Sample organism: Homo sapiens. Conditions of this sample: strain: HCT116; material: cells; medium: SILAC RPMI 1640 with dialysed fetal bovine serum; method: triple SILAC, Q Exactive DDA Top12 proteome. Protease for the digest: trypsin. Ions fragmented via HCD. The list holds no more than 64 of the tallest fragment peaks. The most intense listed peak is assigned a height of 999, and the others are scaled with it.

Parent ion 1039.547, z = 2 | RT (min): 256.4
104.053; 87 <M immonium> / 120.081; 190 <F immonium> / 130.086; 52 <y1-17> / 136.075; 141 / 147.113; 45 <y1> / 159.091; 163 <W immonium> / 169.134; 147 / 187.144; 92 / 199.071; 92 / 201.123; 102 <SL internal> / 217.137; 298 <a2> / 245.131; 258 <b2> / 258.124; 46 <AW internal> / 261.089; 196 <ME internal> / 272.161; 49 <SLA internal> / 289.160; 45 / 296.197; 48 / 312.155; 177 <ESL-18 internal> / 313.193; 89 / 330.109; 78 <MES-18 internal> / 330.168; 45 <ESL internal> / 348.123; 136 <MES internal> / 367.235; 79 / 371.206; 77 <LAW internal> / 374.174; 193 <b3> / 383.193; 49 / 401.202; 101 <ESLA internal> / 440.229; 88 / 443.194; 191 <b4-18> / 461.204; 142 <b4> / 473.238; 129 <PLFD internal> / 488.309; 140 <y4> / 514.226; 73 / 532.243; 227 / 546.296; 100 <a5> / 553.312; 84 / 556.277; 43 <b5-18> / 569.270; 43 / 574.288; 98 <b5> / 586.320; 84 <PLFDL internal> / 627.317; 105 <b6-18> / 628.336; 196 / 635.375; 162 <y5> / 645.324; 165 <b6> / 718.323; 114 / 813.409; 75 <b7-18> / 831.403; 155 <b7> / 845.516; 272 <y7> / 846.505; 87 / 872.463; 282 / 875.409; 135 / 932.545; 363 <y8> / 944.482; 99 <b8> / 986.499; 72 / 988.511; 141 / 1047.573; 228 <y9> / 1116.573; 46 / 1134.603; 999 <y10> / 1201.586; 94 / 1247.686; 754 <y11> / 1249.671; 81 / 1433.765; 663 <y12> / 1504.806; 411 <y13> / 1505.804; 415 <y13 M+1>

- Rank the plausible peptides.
  IMESLAWLSDSPLFDLIK
Posterior probability: 0.99
Alternative assignments: none in contention

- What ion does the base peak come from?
  m/z 1134.603 represents y10, namely the last 10 residues (SDSPLFDLIK), charge 1+.

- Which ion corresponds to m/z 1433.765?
  m/z 1433.765, ion y12, the last 12 residues (WLSDSPLFDLIK), charge 1+.